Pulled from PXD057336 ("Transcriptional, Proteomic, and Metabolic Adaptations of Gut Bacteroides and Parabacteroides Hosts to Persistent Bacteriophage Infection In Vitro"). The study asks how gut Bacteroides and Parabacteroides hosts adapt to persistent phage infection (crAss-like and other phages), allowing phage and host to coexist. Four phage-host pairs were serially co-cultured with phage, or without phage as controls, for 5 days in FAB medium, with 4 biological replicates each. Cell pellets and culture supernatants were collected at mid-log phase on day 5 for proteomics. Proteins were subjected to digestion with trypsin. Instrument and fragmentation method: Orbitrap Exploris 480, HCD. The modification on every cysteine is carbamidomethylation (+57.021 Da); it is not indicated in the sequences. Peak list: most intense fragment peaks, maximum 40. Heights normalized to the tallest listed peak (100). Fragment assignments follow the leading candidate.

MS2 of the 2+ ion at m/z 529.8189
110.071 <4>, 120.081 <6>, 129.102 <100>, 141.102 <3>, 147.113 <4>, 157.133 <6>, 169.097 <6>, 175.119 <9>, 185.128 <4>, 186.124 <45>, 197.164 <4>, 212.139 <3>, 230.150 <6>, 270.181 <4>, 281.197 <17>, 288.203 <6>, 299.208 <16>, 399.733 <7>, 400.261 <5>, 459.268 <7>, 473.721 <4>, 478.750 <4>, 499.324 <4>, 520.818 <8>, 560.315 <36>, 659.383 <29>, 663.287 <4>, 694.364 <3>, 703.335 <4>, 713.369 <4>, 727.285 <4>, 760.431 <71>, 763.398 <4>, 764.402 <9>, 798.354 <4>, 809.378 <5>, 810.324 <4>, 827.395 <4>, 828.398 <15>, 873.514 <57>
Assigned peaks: 760.431 -> y7; 873.514 -> y8; 186.124 -> b2; 560.315 -> y5; 659.383 -> y6; 281.197 -> b3-18; 299.208 -> b3; 175.119 -> y1; 520.818 -> precursor-18^2; 459.268 -> y4; 169.097 -> b2-17; 499.324 -> b5
Suggested sequence: GKLTVTAVNR (75%); alternatively GKITVTAVNR (25%)
The I/L forms fit the peaks equally well.
Neutral mass: 1057.623 Da